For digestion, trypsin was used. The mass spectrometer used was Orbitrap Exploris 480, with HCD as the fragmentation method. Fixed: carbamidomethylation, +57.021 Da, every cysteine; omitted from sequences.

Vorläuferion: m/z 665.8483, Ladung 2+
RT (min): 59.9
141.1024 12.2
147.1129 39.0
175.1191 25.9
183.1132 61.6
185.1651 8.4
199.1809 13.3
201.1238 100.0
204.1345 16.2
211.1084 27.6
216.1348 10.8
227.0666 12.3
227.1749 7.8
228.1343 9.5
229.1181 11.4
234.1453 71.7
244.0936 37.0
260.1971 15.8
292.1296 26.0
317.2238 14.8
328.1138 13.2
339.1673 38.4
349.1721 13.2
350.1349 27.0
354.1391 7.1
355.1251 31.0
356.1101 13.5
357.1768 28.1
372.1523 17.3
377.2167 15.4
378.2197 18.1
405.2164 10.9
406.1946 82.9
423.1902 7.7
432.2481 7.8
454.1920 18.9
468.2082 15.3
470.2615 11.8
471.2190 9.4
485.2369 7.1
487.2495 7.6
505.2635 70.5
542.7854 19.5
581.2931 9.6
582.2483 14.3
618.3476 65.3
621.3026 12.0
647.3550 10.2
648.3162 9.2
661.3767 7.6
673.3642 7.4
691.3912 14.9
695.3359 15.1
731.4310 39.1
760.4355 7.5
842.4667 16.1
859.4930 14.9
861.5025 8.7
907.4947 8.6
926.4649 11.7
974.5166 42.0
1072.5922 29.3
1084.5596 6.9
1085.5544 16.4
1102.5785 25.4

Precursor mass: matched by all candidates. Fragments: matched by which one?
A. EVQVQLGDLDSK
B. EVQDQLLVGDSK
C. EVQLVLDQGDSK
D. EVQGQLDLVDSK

B. Matched ions (b and y): 7 for A, 12 for B, 9 for C and 7 for D.

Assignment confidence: 0.99
Assignments: 147.1129: y1; 199.1809: int LL-CO; 201.1238: a2; 211.1084: b2-H2O; 216.1348: y2-H2O; 227.1749: int LL; 228.1343: int VQ; 229.1181: b2; 234.1453: y2; 244.0936: int QD; 339.1673: b3-H2O; 349.1721: y3; 357.1768: b3; 372.1523: int QDQ; 406.1946: y4; 454.1920: b4-H2O; 470.2615: int DQLL; 471.2190: int VQDQ; 485.2369: int QDQL; 487.2495: y5-H2O; 505.2635: y5; 542.7854: y10-H2O 2+; 582.2483: b5-H2O; 618.3476: y6; 695.3359: b6-H2O; 731.4310: y7; 842.4667: y8-NH3; 859.4930: y8; 907.4947: b8-H2O; 974.5166: y9; 1084.5596: y10-H2O; 1085.5544: y10-NH3; 1102.5785: y10